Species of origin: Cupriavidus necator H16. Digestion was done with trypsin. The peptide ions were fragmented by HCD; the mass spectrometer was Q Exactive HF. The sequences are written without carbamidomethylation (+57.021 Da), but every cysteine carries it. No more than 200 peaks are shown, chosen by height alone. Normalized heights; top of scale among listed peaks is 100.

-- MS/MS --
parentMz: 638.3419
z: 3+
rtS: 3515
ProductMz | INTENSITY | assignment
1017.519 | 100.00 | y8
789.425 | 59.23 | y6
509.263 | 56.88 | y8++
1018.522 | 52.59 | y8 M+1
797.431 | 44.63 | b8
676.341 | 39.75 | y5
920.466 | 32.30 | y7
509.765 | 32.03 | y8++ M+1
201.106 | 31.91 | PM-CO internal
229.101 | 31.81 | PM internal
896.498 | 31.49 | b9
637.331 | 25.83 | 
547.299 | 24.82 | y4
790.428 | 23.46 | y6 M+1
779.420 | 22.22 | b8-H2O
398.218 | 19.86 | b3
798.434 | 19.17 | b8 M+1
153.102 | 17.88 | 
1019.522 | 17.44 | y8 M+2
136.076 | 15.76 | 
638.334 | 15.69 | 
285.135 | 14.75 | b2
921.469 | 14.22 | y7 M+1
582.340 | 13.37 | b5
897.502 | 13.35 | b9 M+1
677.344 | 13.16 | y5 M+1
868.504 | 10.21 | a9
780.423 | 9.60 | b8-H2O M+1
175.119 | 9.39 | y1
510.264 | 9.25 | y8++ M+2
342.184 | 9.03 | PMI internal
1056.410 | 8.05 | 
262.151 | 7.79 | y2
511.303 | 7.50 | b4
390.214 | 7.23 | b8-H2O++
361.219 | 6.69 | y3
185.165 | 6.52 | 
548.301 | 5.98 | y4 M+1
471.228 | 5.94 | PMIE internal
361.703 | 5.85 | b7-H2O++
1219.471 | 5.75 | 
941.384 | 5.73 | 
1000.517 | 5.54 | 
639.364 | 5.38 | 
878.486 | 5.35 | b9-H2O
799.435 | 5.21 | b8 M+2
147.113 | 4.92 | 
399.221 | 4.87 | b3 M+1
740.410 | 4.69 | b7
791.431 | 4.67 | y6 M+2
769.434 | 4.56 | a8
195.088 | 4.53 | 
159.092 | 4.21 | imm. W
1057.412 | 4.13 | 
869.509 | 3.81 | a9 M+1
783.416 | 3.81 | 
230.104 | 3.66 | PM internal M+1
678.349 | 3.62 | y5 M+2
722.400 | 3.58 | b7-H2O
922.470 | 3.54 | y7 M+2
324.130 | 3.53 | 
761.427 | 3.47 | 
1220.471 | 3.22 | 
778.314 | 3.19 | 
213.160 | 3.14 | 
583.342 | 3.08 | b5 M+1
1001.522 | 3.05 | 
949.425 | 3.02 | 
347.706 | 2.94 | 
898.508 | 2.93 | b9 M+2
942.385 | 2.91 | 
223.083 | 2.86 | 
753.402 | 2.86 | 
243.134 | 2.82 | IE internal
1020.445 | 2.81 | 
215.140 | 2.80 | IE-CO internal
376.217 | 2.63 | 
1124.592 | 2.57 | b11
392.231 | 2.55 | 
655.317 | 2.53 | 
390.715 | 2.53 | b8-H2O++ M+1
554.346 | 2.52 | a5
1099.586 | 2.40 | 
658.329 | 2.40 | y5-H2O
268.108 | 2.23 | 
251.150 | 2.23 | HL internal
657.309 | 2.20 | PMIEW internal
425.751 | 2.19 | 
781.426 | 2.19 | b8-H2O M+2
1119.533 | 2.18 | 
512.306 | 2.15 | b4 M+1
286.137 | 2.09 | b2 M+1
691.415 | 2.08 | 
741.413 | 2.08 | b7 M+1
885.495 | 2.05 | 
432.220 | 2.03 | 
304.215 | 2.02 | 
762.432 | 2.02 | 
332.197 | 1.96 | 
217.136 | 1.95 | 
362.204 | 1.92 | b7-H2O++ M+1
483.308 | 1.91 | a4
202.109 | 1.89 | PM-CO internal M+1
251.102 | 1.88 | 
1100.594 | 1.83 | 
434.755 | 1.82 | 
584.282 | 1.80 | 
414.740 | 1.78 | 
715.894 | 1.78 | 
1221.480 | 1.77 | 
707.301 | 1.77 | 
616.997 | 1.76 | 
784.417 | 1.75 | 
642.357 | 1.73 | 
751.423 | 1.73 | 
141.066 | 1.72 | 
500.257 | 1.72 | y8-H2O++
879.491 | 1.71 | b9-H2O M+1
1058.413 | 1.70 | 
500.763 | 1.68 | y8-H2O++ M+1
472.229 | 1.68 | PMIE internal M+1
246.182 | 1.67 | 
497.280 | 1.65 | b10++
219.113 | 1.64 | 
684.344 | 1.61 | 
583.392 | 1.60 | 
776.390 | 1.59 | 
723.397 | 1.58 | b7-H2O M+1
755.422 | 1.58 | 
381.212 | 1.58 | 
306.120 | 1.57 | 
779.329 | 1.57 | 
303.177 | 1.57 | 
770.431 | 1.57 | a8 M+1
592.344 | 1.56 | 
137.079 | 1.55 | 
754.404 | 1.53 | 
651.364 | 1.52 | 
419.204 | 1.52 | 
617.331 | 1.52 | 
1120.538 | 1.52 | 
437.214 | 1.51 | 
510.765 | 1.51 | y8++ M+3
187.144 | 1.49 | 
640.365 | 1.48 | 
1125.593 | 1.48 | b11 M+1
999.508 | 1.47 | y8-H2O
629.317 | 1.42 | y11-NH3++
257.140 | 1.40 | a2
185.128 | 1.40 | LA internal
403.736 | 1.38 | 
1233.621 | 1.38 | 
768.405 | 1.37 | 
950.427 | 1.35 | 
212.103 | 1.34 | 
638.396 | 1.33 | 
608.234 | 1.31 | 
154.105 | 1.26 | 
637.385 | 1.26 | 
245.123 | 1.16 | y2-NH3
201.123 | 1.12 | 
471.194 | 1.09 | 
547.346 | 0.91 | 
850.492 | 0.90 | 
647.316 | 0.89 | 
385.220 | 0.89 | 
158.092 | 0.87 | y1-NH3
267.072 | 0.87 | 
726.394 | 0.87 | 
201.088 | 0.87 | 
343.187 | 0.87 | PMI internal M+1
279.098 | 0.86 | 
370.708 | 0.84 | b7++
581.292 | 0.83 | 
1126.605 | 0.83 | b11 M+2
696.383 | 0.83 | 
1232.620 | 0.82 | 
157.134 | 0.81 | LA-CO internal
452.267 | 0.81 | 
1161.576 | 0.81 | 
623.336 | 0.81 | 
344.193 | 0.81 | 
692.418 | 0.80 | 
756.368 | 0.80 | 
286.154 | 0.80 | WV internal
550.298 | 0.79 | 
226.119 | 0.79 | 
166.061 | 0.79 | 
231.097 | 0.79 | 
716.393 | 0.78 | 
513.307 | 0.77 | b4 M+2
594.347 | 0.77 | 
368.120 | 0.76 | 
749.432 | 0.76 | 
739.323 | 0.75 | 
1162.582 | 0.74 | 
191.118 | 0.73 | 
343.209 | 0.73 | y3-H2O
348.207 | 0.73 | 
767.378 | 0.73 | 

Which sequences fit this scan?
FHLLAGTGVPMIEWVSR (confidence 99%)

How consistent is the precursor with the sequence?
Taking 638.3416 as the calculated m/z, the error equals +0.5 ppm.

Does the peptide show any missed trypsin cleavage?
No.

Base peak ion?
The annotation at m/z 1017.519 is y8, which stands for the last 8 residues (PMIEWVSR), charge 1+.

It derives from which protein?
hydrogenase (acceptor) (hoxB, Q79IP7), residues 100 to 116; the same sequence is also encoded elsewhere (other genes: 1).